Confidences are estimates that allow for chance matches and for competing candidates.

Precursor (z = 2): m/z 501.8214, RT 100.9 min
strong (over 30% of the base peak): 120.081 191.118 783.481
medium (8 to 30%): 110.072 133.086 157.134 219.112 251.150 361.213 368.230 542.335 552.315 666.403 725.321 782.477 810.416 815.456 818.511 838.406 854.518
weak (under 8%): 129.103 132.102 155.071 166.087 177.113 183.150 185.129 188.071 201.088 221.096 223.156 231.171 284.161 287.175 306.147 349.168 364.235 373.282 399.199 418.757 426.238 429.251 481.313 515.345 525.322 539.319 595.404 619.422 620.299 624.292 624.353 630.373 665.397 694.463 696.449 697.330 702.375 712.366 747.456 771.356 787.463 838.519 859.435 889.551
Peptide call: LAAQFVKLL, 0.98
Chemical formula: C49H83N11O11 | Error: +0.9 ppm | Matched intensity: 25% | Cleavages seen: 5 of 8 | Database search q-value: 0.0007 | Taxon: Homo sapiens | Measured neutral mass: 1001.628 Da | Order taken from the database: A3-Q4, F5-V6, K7-L8
Peaks accounted for:
imm(F): 120.081
y1+: 132.102
a2+: 157.134
b2+: 185.129
y3+: 373.282
y5+: 619.422
y7+: 818.511
b8-NH3+: 854.518
y8+: 889.551
Further peaks fit a co-eluting peptide: FASTILHLV, 2+, precursor 500.80. Ions: b2+ 219.112, y2+ 231.171, b3+ 306.147, y3+ 368.230, y4+ 481.313, y7+ 782.477

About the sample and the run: Source organism: Homo sapiens. The sample: material: primary tumor tissue (colon); clinical group: colorectal adenocarcinoma; extract: HLA class I peptides (W6/32 immunoprecipitation). Was there a digestion step? No, the peptides were measured without protease treatment. Instrument | Orbitrap Ascend.